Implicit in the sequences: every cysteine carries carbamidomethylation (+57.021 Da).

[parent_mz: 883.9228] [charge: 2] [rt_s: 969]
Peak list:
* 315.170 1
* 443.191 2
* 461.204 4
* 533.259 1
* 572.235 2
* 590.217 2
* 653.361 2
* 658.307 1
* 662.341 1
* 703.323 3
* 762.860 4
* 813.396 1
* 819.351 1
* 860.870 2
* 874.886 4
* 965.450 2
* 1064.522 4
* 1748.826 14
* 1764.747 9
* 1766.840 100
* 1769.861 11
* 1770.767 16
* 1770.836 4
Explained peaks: 662.341: y5 | 965.450: y8 +DTS | 1064.522: y9 +V | 762.860: y12^2 +W[+31.9898]EI | 461.204: b3 +ELW[+31.9898] | 703.323: b5 +EI | 443.191: b3-H2O | 572.235: b4-H2O | 1766.840: parent
Rank 1: ELW[+31.9898]EIVDTSEETRK (40%)

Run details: This one is from Akkermansia muciniphila ATCC BAA-835. Conditions of this sample: strain: ATCC BAA-835; treatment: monoculture; medium: BHI base medium; material: cell pellet; time: 24 h. The digesting enzyme was trypsin. Instrument: timsTOF Pro.